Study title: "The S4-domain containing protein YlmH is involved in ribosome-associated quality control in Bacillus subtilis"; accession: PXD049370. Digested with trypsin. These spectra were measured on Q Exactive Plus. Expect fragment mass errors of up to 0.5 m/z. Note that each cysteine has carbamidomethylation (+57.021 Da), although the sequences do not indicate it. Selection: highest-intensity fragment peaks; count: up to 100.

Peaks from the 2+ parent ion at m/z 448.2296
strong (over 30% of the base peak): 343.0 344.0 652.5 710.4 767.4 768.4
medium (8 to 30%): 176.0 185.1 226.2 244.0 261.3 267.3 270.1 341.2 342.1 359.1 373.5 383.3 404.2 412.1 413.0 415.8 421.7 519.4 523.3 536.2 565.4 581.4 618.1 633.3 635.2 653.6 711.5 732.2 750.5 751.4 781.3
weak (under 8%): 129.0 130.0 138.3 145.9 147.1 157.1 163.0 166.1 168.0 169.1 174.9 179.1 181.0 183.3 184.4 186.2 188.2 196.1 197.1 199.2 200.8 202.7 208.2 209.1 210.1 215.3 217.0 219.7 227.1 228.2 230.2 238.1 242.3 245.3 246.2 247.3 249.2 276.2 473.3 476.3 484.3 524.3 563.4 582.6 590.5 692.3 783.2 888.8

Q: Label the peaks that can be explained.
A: y1 147.1 | y2 261.3 | y4 523.3 | y5 652.5 | y6 767.4 | b2 244.0 | b4 536.2 | b2-H2O 226.2 | b4-NH3 519.4 | b6-NH3 732.2 | y4 isotope 524.3 | y5 isotope 653.6 | y6 isotope 768.4

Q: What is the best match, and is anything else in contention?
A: KDEYVNK, near certain